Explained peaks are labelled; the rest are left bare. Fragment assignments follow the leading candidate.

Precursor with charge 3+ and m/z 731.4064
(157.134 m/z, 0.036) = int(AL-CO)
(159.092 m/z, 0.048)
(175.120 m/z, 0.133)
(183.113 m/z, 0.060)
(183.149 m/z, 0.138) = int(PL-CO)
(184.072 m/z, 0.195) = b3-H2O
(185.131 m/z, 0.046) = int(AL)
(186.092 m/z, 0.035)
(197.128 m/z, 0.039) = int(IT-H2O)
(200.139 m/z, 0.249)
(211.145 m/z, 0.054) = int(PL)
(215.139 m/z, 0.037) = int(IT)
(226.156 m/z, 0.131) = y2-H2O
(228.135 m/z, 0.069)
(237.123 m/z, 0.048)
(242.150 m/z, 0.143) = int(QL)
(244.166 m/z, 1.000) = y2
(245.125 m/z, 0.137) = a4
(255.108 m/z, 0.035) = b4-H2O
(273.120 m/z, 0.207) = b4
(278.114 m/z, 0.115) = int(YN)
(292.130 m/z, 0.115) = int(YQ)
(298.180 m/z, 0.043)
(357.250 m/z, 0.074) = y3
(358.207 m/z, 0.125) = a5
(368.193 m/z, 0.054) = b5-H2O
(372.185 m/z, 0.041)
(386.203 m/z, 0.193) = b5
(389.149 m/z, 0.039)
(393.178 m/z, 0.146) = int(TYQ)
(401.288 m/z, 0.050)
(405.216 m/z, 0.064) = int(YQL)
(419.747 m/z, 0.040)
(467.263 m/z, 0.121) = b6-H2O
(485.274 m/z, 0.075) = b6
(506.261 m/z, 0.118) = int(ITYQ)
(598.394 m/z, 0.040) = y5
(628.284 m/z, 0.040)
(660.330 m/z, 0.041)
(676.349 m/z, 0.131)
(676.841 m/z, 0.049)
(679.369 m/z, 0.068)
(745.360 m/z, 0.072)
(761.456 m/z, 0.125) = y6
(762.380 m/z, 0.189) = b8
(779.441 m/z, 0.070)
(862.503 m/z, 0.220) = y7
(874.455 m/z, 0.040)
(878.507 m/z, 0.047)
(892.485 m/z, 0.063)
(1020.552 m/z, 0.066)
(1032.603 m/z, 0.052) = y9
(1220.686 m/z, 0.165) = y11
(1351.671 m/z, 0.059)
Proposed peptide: GSGALVYNPLSTGITYQLIPK (prob. 99%)
Molecular formula: C101H162N24O30 | Calculated mass: 2191.1889 Da | Precursor mass error: +3.9 ppm | Intensity explained: 72% | Cleavages seen: 11 of 20 | Protein match: Amino acid/amide ABC transporter substrate-binding protein, HAAT family (Pden_0052, A1AY25) | Location: 88-108 | Species: Paracoccus denitrificans

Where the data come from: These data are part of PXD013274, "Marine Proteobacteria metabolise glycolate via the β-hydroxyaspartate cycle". Origin (species): Paracoccus denitrificans PD1222. Sample details: strain: PD1222; material: cells; time: mid-exponential phase; extract: SDS lysate, tryptic peptides (SP3). The sample was digested using trypsin. Recorded on Q Exactive.